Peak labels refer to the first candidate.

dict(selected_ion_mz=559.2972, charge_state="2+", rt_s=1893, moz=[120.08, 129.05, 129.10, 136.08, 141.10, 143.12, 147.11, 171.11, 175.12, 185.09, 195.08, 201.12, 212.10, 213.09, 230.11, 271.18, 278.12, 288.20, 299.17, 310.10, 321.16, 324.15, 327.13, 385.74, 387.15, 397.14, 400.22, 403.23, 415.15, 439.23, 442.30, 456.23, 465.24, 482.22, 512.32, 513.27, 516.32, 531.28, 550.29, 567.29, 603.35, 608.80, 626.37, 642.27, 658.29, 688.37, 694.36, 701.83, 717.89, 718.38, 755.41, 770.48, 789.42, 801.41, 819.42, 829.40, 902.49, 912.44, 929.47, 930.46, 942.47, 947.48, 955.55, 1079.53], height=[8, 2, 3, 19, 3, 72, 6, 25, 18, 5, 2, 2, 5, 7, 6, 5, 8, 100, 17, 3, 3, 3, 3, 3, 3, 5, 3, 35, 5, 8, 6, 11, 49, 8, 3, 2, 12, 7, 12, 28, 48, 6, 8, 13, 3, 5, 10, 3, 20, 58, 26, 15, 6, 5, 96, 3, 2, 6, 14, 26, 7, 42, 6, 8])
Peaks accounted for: 143.12 = a2+, 171.11 = b2+, 175.12 = y1+, 201.12 = int SI, 212.10 = int QT-H2O, 230.11 = int QT, 271.18 = a3+, 288.20 = y2+, 299.17 = b3+, 400.22 = b4+, 403.23 = y3+, 465.24 = y8-H2O++, 516.32 = y4+, 550.29 = precursor-H2O++, 603.35 = y5+, 718.38 = y6+, 801.41 = y7-H2O+, 819.42 = y7+, 929.47 = y8-H2O+, 930.46 = y8-NH3+, 947.48 = y8+
Likeliest peptide: GIQTDSIDLR
Conf.: almost certain
Molecular formula: C46H80N14O18
Calculated monoisotopic mass: 1116.5775 Da
Species: Homo sapiens

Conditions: Origin (species): Homo sapiens. Method used for fragmentation: HCD.